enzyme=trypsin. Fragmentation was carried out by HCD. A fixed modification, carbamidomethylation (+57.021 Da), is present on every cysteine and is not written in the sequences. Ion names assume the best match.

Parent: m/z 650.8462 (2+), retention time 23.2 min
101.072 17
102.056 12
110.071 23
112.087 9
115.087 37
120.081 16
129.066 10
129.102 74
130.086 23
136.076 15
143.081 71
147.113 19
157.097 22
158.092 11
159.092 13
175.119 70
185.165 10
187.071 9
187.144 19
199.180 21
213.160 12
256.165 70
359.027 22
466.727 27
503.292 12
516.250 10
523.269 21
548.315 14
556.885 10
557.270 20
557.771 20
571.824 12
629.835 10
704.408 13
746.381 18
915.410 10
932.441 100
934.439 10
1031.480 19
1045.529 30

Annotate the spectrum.
immonium E = 102.06; immonium R-NH3 = 112.09; a1 = 115.09; b1 = 143.08; y1-NH3 = 158.09; y1 = 175.12; int GE = 187.07; b2 = 256.17; y8 2+ = 466.73; y4 = 503.29; y9 2+ = 523.27; y6 = 746.38; y8-NH3 = 915.41; y8 = 932.44; y9 = 1045.53

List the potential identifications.
(carb)-VLIGENEKAER (0.99)